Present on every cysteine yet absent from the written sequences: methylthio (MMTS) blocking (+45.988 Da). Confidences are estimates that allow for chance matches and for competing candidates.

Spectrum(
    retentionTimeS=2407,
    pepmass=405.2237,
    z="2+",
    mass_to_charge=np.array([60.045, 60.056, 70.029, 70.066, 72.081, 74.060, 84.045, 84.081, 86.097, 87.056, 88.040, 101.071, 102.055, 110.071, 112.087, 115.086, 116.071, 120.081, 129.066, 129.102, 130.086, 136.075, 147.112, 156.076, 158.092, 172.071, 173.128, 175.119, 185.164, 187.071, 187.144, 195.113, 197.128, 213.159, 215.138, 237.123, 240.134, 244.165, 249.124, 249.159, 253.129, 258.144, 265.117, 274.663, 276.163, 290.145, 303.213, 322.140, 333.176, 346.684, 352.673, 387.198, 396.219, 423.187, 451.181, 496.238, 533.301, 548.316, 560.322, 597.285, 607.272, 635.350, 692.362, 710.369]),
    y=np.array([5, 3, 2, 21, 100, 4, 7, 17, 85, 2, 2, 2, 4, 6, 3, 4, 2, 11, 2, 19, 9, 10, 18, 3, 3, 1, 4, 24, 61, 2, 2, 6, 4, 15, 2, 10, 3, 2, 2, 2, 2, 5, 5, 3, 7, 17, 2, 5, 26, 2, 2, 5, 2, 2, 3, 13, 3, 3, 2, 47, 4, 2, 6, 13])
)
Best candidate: VLTYGEK (prob. 0.99)
Molecular formula: C37H60N8O12
Theoretical neutral mass: 808.4331 Da
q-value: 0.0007
Neutral mass: 808.433 Da
Residues the ladder does not order: G5-E6
Peak labels: {"y1": 147.112, "y3": 333.176, "y4": 496.238, "y5": 597.285, "y6": 710.369, "b2": 213.159, "y1-H2O": 129.102, "y1-NH3": 130.086, "y2-H2O": 258.144, "y5-H2O²⁺": 290.145, "y6-H2O": 692.362, "y6-H2O²⁺": 346.684, "a2": 185.164, "precursor-H2O²⁺": 396.219, "internal GE": 187.071, "internal LT-CO": 187.144, "internal LT-H2O": 197.128, "internal LT": 215.138, "internal TY-CO": 237.123, "internal TY": 265.117, "internal TYG": 322.140, "internal TYGE": 451.181, "imm(V)": 72.081, "imm(T)": 74.060, "imm(E-H2O)": 84.045, "imm(K-NH3)": 84.081, "imm(L/I)": 86.097, "imm(E)": 102.055, "imm(Y)": 136.075}

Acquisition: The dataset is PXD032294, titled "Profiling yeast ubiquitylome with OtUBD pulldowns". In terms of species, the sample is from Saccharomyces cerevisiae. Sample details: material: whole cell lysate, affinity pulldown eluate; medium: YPD; time: mid-exponential phase. The peptides come from proteins digested with trypsin. Analysis was carried out on Q Exactive.